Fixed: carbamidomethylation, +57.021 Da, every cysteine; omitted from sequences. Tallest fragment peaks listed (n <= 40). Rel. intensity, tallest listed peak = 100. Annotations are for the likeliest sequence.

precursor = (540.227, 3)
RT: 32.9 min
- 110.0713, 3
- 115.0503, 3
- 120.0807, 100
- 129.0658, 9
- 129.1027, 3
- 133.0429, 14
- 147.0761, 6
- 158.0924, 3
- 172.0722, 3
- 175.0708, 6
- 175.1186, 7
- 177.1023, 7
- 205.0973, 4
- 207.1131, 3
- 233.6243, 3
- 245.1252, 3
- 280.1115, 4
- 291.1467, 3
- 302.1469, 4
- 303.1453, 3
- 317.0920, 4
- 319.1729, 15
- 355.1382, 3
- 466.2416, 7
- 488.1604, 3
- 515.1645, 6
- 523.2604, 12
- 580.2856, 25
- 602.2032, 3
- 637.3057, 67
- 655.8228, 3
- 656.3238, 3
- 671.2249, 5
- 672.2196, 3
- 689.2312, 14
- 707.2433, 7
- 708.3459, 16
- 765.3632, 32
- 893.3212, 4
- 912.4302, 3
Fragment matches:
* 175.1186 = y1 +R
* 319.1729 = y3 +GS
* 466.2416 = y4 +F
* 233.6243 = y4++
* 523.2604 = y5 +G
* 580.2856 = y6 +G
* 637.3057 = y7 +G
* 708.3459 = y8 +A
* 765.3632 = y9 +G
* 912.4302 = y10 +F
* 175.0708 = b2 +SS
* 707.2433 = b9
* 158.0924 = y1-NH3
* 245.1252 = y2-NH3
* 302.1469 = y3-NH3
* 317.0920 = b3-H2O
* 488.1604 = b6-H2O
* 602.2032 = b8-H2O
* 689.2312 = b9-H2O
* 893.3212 = b11-H2O
* 147.0761 = a2
* 115.0503 = GG internal
* 129.0658 = GA internal
* 172.0722 = GGG internal
* 177.1023 = FG-CO internal
* 205.0973 = FG internal
* 120.0807 = imm(F)
* 133.0429 = imm(C(cam))
Candidate sequences:
#1 SSCGGGGGSFGAGGGFGSR (99%)
Modifications: only the fixed ones
Elemental formula: C64H95N23O25S
Theoretical neutral mass: 1617.6590 Da
Intensity explained: 91%
Protein's organism: Homo sapiens
Cleavage: one end was not made by the enzyme

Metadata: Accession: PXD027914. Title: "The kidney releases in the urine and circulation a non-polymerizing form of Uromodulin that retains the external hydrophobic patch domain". Species of origin: Homo sapiens. The sample: material: urine; method: Orbitrap Exploris 480, FAIMS 3 compensation voltages, 180 min gradient. Digestion was done with trypsin. Method used for fragmentation: HCD.